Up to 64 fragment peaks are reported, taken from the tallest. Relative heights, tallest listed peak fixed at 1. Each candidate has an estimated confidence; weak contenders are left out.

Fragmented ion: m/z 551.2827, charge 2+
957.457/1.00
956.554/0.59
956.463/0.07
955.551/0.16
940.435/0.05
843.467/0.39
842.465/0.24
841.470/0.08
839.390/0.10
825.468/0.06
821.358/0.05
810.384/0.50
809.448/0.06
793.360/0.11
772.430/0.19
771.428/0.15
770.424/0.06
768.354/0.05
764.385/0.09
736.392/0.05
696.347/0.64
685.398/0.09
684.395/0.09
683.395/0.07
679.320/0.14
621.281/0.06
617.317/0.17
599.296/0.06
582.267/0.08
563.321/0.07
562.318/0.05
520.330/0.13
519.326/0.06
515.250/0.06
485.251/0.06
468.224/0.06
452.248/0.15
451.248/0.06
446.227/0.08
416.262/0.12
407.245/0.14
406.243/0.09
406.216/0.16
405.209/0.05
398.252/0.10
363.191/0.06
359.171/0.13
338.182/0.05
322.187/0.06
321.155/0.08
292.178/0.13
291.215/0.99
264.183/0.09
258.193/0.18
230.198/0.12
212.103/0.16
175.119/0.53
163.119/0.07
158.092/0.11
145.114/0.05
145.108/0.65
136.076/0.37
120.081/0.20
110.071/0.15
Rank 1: [+144.1021]-FNPNFYR, 99%
Elemental formula: C50[13C]3H72N13[15N]O12
Mass error: -1.5 ppm
Explained intensity: 39%
Bond coverage: 6 of 6
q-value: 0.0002
From protein: Ubiquitin-conjugating enzyme E2 Z (Ube2z, Q3UE37)
Residues: 179-185
Species: Mus musculus
Precursor neutral mass: 1100.551 Da
Order not fixed by the main ion series: none
Marked peaks: 120.081 F immonium; 136.076 Y immonium; 145.108 intact tag; 158.092 y1-NH3; 175.119 y1; 264.183 a1; 292.178 b1; 321.155 y2-NH3; 338.182 y2; 359.171 int. PNF; 468.224 y3-NH3; 485.251 y3; 582.267 y4-NH3; 599.296 y4; 617.317 b4; 679.320 y5-NH3; 696.347 y5; 736.392 a5; 764.385 b5; 793.360 y6-NH3; 810.384 y6

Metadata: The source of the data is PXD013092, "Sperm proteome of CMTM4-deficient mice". Organism(s): Mus musculus. Recorded for this sample: material: sperm; itraq mix: Cmtm4 knockout and wild type. Enzyme used for proteolysis: trypsin. Analysis was carried out on Q Exactive.